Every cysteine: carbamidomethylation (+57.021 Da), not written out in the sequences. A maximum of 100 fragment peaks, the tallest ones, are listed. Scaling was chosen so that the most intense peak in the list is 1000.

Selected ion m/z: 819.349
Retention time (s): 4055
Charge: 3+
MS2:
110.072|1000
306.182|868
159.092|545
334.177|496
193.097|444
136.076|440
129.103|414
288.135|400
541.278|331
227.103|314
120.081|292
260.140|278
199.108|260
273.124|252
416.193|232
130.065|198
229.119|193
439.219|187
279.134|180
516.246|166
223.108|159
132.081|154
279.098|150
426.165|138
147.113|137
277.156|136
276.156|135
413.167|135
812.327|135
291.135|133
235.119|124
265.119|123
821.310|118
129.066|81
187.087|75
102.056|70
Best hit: TWVELWPEADECQDEEYEK
Chance of being right: 0.90
Modifications: only the fixed ones | Chemical formula: C108H150N24O40S | Cleavages seen: 7 of 18 | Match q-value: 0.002 | Protein: Complement C3 (C3, A0A9L0RG95) | Protein positions: 1699-1717 | Taxon: Equus caballus | Termini: one end was not made by the enzyme
Fragment ions: 147.113 y1 | 276.156 y2 | 439.219 y3 | 812.327 y6 | 821.310 y13++ | 288.135 b2 | 516.246 b4 | 129.103 y1-H2O | 260.140 a2 | 413.167 int. PEAD | 102.056 immonium E | 136.076 immonium Y | 159.092 immonium W

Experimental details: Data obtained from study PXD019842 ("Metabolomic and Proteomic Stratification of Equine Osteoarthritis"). Source species: Equus caballus. Conditions of this sample: material: synovial fluid; extract: ProteoMiner depleted. The digest was prepared with trypsin. Acquisition was done on Q Exactive.